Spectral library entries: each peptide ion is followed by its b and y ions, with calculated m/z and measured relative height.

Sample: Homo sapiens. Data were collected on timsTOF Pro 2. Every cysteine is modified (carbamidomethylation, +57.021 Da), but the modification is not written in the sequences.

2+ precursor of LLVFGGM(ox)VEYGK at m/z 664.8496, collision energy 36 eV
856.387;100 (y8)
227.175;81 (b2)
496.240;80 (y4)
367.198;75 (y3)
1182.586;66 (b11)
799.365;63 (y7)
1003.455;55 (y9)
962.502;52 (b9)
1102.524;47 (y10)
833.459;44 (b8)

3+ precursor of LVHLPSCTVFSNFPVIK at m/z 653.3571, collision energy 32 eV
454.737;100 (b8^2)
463.303;80 (b4)
603.386;73 (y5)
717.429;71 (y6)
1154.603;70 (b10)
456.318;68 (y4)
804.461;56 (y7)
1007.534;55 (b9)
807.418;53 (b7)
908.466;51 (b8)
1050.598;49 (y9)
748.384;48 (y13^2)
951.530;27 (y8)

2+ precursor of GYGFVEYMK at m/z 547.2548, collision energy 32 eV
441.217;100 (y3)
570.259;93 (y4)
669.328;69 (y5)
278.153;64 (y2)
524.250;61 (b5)
816.396;60 (y6)
221.092;49 (b2)
425.182;41 (b4)
947.397;23 (b8)
873.417;10 (y7)

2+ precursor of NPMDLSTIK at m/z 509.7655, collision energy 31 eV
676.388;100 (y6)
448.277;76 (y4)
807.428;72 (y7)
260.197;60 (y2)
458.170;35 (b4)
561.361;22 (y5)

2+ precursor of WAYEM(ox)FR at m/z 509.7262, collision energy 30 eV
761.329;100 (y5)
832.366;55 (y6)
598.265;42 (y4)
258.124;30 (b2)
469.223;27 (y3)
322.187;20 (y2)
421.187;13 (b3)

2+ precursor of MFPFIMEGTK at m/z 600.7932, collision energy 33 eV
825.417;100 (y7)
922.470;97 (y8)
305.182;95 (y3)
565.265;92 (y5)
678.349;89 (y6)

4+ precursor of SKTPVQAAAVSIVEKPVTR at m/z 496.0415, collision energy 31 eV
729.425;100 (y6)
472.288;64 (y4)
828.494;39 (y7)
1028.610;33 (y9)
712.399;25 (b7)
600.383;24 (y5)
599.861;24 (y11^2)
356.703;23 (b7^2)
564.343;22 (y10^2)
784.462;22 (y15^2)
375.235;21 (y3)
635.380;21 (y12^2)
317.182;21 (b3)
941.578;20 (y8)
734.928;20 (y14^2)
783.436;18 (b8)
414.751;16 (y7^2)
513.303;16 (b5)
414.235;15 (b4)
514.809;14 (y9^2)
1127.678;13 (y10)
755.435;12 (b15^2)
276.167;12 (y2)
641.362;9 (b6)
670.898;2 (y13^2)